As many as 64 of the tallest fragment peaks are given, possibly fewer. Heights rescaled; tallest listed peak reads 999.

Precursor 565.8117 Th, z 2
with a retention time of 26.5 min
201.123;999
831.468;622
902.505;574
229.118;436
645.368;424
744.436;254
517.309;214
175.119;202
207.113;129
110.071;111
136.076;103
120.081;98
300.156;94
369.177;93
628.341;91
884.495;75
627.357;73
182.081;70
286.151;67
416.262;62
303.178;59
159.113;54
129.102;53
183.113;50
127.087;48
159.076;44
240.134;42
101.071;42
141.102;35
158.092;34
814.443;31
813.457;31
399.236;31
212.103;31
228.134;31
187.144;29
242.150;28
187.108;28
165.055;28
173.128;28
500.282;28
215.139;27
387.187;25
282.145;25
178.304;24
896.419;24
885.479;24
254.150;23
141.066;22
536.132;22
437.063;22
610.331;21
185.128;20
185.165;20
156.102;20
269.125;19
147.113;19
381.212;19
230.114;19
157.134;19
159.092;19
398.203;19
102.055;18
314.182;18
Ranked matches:
1) DLASVQTLQR [very strong, 99%]
Error: -0.3 ppm
Intensity explained: 82%
Bond coverage: 8 of 9
From protein: Spectrin alpha chain (O3P69_001268, A0AAW0UPI8)
Protein's organism: Scylla paramamosain
Stretches of unproven order: D1-L2
Explained peaks: 175.119 is y1; 303.178 is y2; 416.262 is y3; 517.309 is y4; 645.368 is y5; 744.436 is y6; 831.468 is y7; 902.505 is y8; 229.118 is b2; 300.156 is b3; 387.187 is b4; 158.092 is y1-NH3; 286.151 is y2-NH3; 399.236 is y3-NH3; 500.282 is y4-NH3; 627.357 is y5-H2O; 628.341 is y5-NH3; 314.182 is y5-H2O^2; 813.457 is y7-H2O; 814.443 is y7-NH3; 884.495 is y8-H2O; 885.479 is y8-NH3; 282.145 is b3-H2O; 369.177 is b4-H2O; 201.123 is a2; 141.066 is internal AS-H2O; 157.134 is internal LA-CO; 159.076 is internal AS; 159.113 is internal SV-CO; 185.128 is internal LA; 187.108 is internal SV; 187.144 is internal TL-CO; 212.103 is internal QT-H2O; 215.139 is internal TL; 228.134 is internal VQ; 230.114 is internal QT; 242.150 is internal LQ; 101.071 is imm(Q)

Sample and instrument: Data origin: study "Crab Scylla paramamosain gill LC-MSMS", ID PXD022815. The sample derives from Scylla paramamosain. Protease used: trypsin. The instrument in this experiment was Orbitrap Fusion Lumos; ions were fragmented by HCD.